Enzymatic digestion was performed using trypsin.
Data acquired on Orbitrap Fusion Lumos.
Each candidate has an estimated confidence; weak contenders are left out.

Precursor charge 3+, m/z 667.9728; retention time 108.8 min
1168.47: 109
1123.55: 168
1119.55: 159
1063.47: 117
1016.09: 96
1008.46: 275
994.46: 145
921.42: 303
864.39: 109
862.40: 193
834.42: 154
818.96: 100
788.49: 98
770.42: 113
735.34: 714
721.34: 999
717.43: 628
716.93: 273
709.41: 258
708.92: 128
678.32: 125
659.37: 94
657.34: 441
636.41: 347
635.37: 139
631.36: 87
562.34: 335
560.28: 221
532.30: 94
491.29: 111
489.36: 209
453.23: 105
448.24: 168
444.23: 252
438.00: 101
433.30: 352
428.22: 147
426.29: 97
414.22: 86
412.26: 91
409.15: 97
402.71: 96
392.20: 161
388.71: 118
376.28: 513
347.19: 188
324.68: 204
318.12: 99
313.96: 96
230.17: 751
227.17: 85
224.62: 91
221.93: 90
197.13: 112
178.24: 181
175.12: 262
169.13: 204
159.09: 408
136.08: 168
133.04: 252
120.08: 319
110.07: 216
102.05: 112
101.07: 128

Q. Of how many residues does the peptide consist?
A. Peptide length = 15 residues.

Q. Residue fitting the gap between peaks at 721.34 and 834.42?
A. The separation is 113.08, consistent with leucine or isoleucine (L/I) at residue mass 113.08.

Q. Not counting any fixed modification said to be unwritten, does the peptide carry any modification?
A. Yes. To be listed: a TMT 6/10/11-plex tag on the N-terminus, oxidation on M2, carbamidomethylation on C7 and carbamidomethylation on C14.

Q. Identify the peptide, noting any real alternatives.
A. (+229.16)-AM(+15.99)ASDLC(+57.02)SWGTELC(+57.02)R (very high)

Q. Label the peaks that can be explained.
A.
102.05 imm E
133.04 imm C(cam)
159.09 imm W
175.12 y1+
230.17 whole tag
318.12 y2-NH3+
448.24 b2+
657.34 b5-CH4SO+
678.32 y5+
721.34 b5+
735.34 y6+
770.42 b6-CH4SO+
834.42 b6+
921.42 y7+
994.46 b7+
1008.46 y8+
1063.47 b8-H2O+
1168.47 y9+

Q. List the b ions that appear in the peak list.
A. b2, b5, b6 and b7.

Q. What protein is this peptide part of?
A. Acyl-coenzyme A oxidase (ACOX2, A0ABI7YSE2), residues 395 to 409.